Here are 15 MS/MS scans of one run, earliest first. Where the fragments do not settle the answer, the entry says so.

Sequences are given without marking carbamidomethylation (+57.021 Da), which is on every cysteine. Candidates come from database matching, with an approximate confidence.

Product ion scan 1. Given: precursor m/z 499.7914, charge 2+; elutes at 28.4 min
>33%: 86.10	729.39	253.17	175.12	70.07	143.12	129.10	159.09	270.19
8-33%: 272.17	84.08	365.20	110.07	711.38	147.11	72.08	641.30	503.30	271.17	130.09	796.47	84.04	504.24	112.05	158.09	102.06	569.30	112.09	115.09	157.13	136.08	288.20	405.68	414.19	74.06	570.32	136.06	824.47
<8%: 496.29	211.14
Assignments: 175.12 -> y(1) +R, 288.20 -> y(2) +L, 503.30 -> y(4) +TN, 729.39 -> y(6) +PE, 365.20 -> y(6)^2, 270.19 -> b(2) +LR, 496.29 -> b(4) +PE, 711.38 -> b(6) +TN, 824.47 -> b(7) +L, 158.09 -> y(1)-17, 271.17 -> y(2)-17, 253.17 -> b(2)-17, 796.47 -> a(7), 70.07 -> imm(P), 74.06 -> imm(T), 84.04 -> imm(E-18), 86.10 -> imm(L/I), 102.06 -> imm(E), 112.09 -> imm(R-17)
Suggested sequence: LRPETNLR
Confidence in the match: very high, 99%
Also possible: none
PTMs: none | Formula: C42H75N15O13 | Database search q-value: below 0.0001 | Organism: Mus musculus

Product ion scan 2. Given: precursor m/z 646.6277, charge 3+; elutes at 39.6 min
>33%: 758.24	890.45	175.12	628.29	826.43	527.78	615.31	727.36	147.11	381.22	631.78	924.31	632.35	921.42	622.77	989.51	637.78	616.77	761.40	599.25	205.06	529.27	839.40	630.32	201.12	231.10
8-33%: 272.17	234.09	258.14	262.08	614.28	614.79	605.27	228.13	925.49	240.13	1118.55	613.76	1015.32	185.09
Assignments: 147.11 -> y(1) +K, 761.40 -> y(6), 890.45 -> y(7) +E, 989.51 -> y(8) +V, 1118.55 -> y(9) +E, 262.08 -> b(2) +CT, 258.14 -> y(2)-18, 234.09 -> a(2)
Suggested sequence: CTTEAEQEVEEEKVEK
Confidence in the match: high, 90%
Also possible: none
PTMs: only the fixed ones | Formula: C78H128N20O35S | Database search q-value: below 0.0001 | Organism: Mus musculus

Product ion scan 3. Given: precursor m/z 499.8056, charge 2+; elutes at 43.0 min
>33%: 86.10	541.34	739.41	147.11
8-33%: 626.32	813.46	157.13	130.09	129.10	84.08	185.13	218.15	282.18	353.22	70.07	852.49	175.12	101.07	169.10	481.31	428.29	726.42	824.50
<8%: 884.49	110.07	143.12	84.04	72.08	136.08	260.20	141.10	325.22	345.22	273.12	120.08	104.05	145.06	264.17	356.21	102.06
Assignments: 147.11 -> y(1) +K, 260.20 -> y(2) +I, 626.32 -> b(6), 739.41 -> b(7) +L, 852.49 -> b(8) +I, 129.10 -> y(1)-18, 130.09 -> y(1)-17, 143.12 -> a(2), 824.50 -> a(8), 145.06 -> int GS, 70.07 -> imm(P), 84.08 -> imm(K-17), 86.10 -> imm(L/I)
Suggested sequence: LGSRPDLIK
Confidence in the match: moderate, 70%
Also possible: RPTAAELLK [very low, 5%]

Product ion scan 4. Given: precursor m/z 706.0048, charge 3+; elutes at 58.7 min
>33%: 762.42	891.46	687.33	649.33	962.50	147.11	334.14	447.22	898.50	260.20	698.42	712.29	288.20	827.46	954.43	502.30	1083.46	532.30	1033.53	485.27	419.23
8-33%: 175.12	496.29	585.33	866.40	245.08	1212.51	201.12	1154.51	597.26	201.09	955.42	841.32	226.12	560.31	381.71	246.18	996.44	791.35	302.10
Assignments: 147.11 -> y(1) +K, 246.18 -> y(2) +V, 502.30 -> y(4) +QQ, 649.33 -> y(5) +M[Oxidation], 762.42 -> y(6) +L, 381.71 -> y(6)^2, 891.46 -> y(7) +E, 962.50 -> y(8) +A, 1033.53 -> y(9) +A, 496.29 -> b(5), 954.43 -> b(10), 1083.46 -> b(11) +E, 1154.51 -> b(12) +A, 485.27 -> y(4)-17, 585.33 -> y(5)-64, 698.42 -> y(6)-64, 827.46 -> y(7)-64, 898.50 -> y(8)-64, 226.12 -> b(2)-17, 201.09 -> int EA, 245.08 -> int DE
Suggested sequence: KNPGVGNGDDEAAELM[Oxidation]QQVK
Confidence in the match: very high, 99%
Also possible: none
PTMs: oxidation on M16 | Formula: C86H142N26O34S | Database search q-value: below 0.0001 | Organism: Mus musculus

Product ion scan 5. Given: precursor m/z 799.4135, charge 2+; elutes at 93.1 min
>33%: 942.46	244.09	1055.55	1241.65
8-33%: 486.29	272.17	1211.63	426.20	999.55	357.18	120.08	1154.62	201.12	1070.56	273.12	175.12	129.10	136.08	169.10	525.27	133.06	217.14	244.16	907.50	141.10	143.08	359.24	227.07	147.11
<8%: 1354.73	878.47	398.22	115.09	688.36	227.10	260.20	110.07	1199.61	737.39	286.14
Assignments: 175.12 -> y(1) +R, 359.24 -> y(3) +LA, 942.46 -> y(8), 1055.55 -> y(9) +L, 1154.62 -> y(10) +V, 1241.65 -> y(11) +S, 1354.73 -> y(12) +I, 244.09 -> b(2) +DQ, 357.18 -> b(3) +I, 227.07 -> b(2)-17, 426.20 -> b(4)-18, 525.27 -> b(5)-18, 201.12 -> int IS
Suggested sequence: DQISVLPNEQDLAR
Confidence in the match: very high, 99%
Also possible: none
PTMs: none | Formula: C67H112N20O25 | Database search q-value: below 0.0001 | Organism: Mus musculus

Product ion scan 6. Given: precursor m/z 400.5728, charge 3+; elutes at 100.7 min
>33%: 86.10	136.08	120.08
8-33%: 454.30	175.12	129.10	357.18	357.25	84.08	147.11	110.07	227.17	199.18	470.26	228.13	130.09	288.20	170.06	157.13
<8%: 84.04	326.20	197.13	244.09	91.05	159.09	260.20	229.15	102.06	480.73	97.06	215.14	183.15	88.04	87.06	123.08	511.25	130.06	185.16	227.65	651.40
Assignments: 147.11 -> y(1) +K, 260.20 -> y(2) +L, 357.25 -> y(3) +P, 454.30 -> y(4) +P, 227.65 -> y(4)^2, 228.13 -> b(2) +LN, 357.18 -> b(3) +E, 470.26 -> b(4) +I, 129.10 -> y(1)-18, 130.09 -> y(1)-17, 199.18 -> int IL-28, 227.17 -> int IL, 244.09 -> int NE, 84.04 -> imm(E-18), 84.08 -> imm(K-17), 86.10 -> imm(L/I), 87.06 -> imm(N), 102.06 -> imm(E), 136.08 -> imm(Y)
Suggested sequence: LNEILYPPLK
Confidence in the match: very high, 99%
Also possible: none
PTMs: none | Formula: C58H94N12O15 | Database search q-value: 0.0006

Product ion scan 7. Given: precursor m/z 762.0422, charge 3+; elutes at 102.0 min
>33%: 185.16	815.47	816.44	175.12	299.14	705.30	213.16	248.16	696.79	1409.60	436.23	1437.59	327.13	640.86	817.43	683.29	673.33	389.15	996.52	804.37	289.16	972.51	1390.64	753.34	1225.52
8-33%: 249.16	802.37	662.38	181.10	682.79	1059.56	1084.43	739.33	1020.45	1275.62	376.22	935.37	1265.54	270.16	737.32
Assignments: 248.16 -> y(2) +TK, 972.51 -> y(8), 1275.62 -> y(11) +SES, 1390.64 -> y(12) +D, 213.16 -> b(2) +LV, 376.22 -> b(3) +Y, 185.16 -> a(2)
Suggested sequence: LVYYINQDSESPYHVLDTK
Confidence in the match: high, 90%
Also possible: none
PTMs: none | Formula: C104H154N24O34 | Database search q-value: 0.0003 | Organism: Mus musculus

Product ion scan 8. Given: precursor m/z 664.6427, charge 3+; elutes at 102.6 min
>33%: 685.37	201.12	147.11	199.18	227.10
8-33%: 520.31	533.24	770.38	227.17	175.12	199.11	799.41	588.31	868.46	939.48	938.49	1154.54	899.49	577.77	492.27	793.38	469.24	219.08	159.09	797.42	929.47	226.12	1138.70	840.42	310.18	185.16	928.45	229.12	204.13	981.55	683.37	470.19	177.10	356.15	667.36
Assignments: 147.11 -> y(1) +K, 588.31 -> y(5), 685.37 -> y(6) +P, 799.41 -> y(7) +N, 928.45 -> y(8) +E, 1154.54 -> y(10) +PE, 577.77 -> y(10)^2, 219.08 -> b(2) +M[Oxidation]A, 533.24 -> b(5) +SNI, 201.12 -> y(2)-17, 667.36 -> y(6)-18, 470.19 -> int PEEN, 159.09 -> imm(W)
Suggested sequence: M[Oxidation]ASNIFGTPEENPPSWAK
Confidence in the match: high, 90%
Also possible: none
PTMs: oxidation on M1 | Formula: C88H130N22O29S | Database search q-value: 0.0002 | Organism: Mus musculus
Another precursor seems to contribute: LLDPQTNTEIANYPIYK/3 at m/z 665.01, with 227.17 -> b(2), 310.18 -> y(2), 520.31 -> y(4), 683.37 -> y(5), 797.42 -> y(6), 868.46 -> y(7)

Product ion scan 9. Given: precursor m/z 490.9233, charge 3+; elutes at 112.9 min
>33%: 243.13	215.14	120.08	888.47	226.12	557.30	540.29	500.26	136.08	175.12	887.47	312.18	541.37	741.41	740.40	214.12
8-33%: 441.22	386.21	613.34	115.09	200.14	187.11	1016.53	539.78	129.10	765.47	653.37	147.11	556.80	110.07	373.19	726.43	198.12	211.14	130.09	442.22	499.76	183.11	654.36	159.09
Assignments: 175.12 -> y(1) +R, 386.21 -> y(3) +PN, 500.26 -> y(4) +N, 613.34 -> y(5) +L, 726.43 -> y(6) +L
Suggested sequence: SDDSVIQLLNPNR
Confidence in the match: high, 90%
Also possible: none
PTMs: none | Formula: C61H103N19O23 | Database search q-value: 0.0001 | Organism: Mus musculus

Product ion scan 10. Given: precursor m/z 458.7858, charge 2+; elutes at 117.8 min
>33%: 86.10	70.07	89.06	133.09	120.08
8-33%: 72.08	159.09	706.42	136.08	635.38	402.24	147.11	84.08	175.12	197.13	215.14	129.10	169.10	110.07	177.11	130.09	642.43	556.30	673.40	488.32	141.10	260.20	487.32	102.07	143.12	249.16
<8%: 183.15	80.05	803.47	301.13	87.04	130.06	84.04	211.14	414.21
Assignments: 175.12 -> y(1) +R, 488.32 -> y(4) +LSL, 635.38 -> y(5) +F, 706.42 -> y(6) +A, 803.47 -> y(7) +P, 402.24 -> y(7)^2, 211.14 -> b(2) +LP, 183.15 -> a(2), 141.10 -> int PA-28, 169.10 -> int PA, 70.07 -> imm(P), 86.10 -> imm(L/I), 120.08 -> imm(F)
Suggested sequence: LPAFLSLR
Confidence in the match: very high, 99%
Also possible: none
PTMs: none | Formula: C44H73N11O10 | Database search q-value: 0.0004 | Organism: Mus musculus

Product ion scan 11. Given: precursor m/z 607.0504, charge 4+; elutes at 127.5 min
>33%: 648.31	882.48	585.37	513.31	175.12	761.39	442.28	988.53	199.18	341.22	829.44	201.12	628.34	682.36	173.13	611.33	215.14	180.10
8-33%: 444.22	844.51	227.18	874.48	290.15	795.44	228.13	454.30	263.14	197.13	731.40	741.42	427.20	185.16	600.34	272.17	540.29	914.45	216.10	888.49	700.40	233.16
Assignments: 175.12 -> y(1) +R, 290.15 -> y(2) +D, 540.29 -> y(4) +LH, 611.33 -> y(5) +A, 682.36 -> y(6) +A, 795.44 -> y(7) +L, 882.48 -> y(8) +S, 201.12 -> b(2) +LS, 173.13 -> a(2)
Suggested sequence: LSFTDHPTAEMEAISLAALHDR
Confidence in the match: high, 90%
Also possible: none
PTMs: none | Formula: C105H165N29O35S | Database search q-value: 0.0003 | Organism: Mus musculus
Another precursor seems to contribute: IINLLGFPGDR/2 at m/z 607.85, with 227.18 -> b(2), 341.22 -> b(3), 444.22 -> y(4), 454.30 -> b(4), 648.31 -> y(6), 761.39 -> y(7), 874.48 -> y(8)

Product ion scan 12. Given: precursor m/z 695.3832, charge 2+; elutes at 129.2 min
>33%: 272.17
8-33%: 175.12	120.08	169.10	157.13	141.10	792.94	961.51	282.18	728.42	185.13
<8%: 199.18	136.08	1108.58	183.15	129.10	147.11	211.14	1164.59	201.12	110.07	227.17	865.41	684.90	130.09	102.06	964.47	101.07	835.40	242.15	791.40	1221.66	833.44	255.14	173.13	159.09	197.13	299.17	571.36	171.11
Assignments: 175.12 -> y(1) +R, 272.17 -> y(2) +P, 791.40 -> y(6), 961.51 -> y(8) +GL, 1108.58 -> y(9) +F, 1221.66 -> y(10) +L, 169.10 -> b(2) +AP, 282.18 -> b(3) +L, 255.14 -> y(2)-17, 141.10 -> a(2), 171.11 -> int GL, 183.15 -> int PL-28, 211.14 -> int PL, 242.15 -> int LQ, 299.17 -> int GLQ, 101.07 -> imm(Q), 120.08 -> imm(F), 136.08 -> imm(Y)
Suggested sequence: APLFGLQIYDPR
Confidence in the match: very high, 99%
Also possible: none
PTMs: none | Formula: C66H100N16O17 | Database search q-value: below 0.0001 | Organism: Mus musculus

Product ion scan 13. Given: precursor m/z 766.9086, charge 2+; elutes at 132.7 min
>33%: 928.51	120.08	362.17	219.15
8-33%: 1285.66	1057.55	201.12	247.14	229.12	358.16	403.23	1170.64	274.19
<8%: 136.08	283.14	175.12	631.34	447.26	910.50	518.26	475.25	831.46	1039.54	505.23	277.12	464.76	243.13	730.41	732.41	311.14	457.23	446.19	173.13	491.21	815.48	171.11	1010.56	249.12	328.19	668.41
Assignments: 175.12 -> y(1) +R, 1010.56 -> y(9)-64, 1057.55 -> y(9)-17, 1170.64 -> y(10)-17, 171.11 -> a(2), 120.08 -> imm(F)
Suggested sequence: TPFIDM[Oxidation]LNSLPLR
Confidence in the match: low, 50%
Also possible: none

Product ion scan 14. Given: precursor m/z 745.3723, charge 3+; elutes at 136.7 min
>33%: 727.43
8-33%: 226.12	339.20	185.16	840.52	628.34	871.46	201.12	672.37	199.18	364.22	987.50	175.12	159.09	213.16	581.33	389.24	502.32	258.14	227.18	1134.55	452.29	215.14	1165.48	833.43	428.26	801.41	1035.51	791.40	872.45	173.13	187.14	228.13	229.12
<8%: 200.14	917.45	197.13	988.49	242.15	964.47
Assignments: 389.24 -> y(3) +LEK, 502.32 -> y(4) +I, 727.43 -> y(6) +PQ, 364.22 -> y(6)^2, 840.52 -> y(7) +L, 213.16 -> b(2) +VL, 1165.48 -> b(11), 258.14 -> y(2)-18, 185.16 -> a(2), 339.20 -> int QLP, 452.29 -> int LPQI, 581.33 -> int PQILE, 159.09 -> imm(W)
Suggested sequence: VLGWGGSYDDDTQLPQILEK
Confidence in the match: high, 90%
Also possible: none
PTMs: none | Formula: C100H152N24O34 | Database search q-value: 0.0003 | Organism: Mus musculus

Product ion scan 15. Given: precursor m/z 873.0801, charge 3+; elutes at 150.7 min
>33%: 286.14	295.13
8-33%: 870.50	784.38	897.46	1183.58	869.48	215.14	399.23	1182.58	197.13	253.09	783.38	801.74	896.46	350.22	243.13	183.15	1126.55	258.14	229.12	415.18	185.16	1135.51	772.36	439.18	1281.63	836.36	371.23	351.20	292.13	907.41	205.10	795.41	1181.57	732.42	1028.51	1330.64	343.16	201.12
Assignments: 295.13 -> y(2) +FE, 439.18 -> y(4) +SG, 836.36 -> y(7) +HM[Oxidation]I, 907.41 -> y(8) +A, 1135.51 -> y(10) +DI, 286.14 -> b(3) +GVE, 399.23 -> b(4) +I, 1182.58 -> b(12), 772.36 -> y(7)-64, 258.14 -> a(3), 371.23 -> a(4), 292.13 -> int SGF, 1183.58 -> b(12) M+1
Suggested sequence: GVEIEGPLSAQTNWDIAHM[Oxidation]ISGFE
Confidence in the match: high, 90%
Also possible: none
PTMs: oxidation on M19 | Formula: C115H173N29O39S | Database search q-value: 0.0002 | Organism: Mus musculus

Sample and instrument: Sampled organism(s): Mus musculus. The study asks how loss of the adaptor protein GRB2 in microglia affects brain development and cerebrospinal fluid homeostasis. Whole brains from control (Grb2 fl/fl) mice and hydrocephalic mice with microglia-specific Grb2 deletion (Cx3cr1-Cre Grb2 fl/fl) were compared by label-free proteomics. Experimental condition: material: whole brain; genotype: wild type (Grb2 fl/fl control). The digest was prepared with trypsin. Tandem mass spectra were obtained on Q Exactive Plus by means of HCD fragmentation.